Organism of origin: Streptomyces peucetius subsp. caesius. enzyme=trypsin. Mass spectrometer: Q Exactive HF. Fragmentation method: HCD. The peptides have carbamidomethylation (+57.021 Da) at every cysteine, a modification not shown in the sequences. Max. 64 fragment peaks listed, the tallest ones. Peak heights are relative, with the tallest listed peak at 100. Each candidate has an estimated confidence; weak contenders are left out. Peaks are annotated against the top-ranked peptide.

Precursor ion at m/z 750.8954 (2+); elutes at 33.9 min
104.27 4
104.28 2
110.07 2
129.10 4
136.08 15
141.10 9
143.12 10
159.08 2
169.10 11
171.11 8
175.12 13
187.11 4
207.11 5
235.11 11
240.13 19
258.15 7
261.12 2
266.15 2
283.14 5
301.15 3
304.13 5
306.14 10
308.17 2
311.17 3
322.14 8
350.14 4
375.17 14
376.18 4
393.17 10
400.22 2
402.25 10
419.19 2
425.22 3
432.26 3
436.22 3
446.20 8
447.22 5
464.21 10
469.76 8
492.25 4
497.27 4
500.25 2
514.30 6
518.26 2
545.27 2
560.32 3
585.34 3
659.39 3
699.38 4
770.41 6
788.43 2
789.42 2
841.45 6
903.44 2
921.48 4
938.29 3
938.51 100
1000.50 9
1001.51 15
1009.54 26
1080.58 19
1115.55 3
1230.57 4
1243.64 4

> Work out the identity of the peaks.
136.08	imm Y
159.08	int(SA)
169.10	b(2)-H2O
175.12	y(1)
187.11	b(2)
207.11	int(AY-CO)
235.11	int(AY)
240.13	b(3)-H2O
258.15	b(3)
283.14	int(NAP)
304.13	int(SAY-H2O)
306.14	int(AYA)
311.17	int(AAPA)
322.14	int(SAY)
400.22	y(3)-NH3
425.22	int(PAANA)
469.76	y(9)^2
492.25	b(5)
497.27	y(4)-NH3
514.30	y(4)
545.27	b(6)-H2O
585.34	y(5)
699.38	y(6)
770.41	y(7)
841.45	y(8)
921.48	y(9)-NH3
938.51	y(9)
1009.54	y(10)
1080.58	y(11)
1243.64	y(12)

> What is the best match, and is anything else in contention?
VSAYAAPAANAPLER 0.99

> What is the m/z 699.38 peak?
Assignment for m/z 699.38: y(6), i.e. the last 6 residues (NAPLER), charge 1+.

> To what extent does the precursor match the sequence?
That is an error of +2.0 ppm, since the calculated m/z is 750.8939.

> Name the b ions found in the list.
b2, b3 and b5.

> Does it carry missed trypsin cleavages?
No missed sites.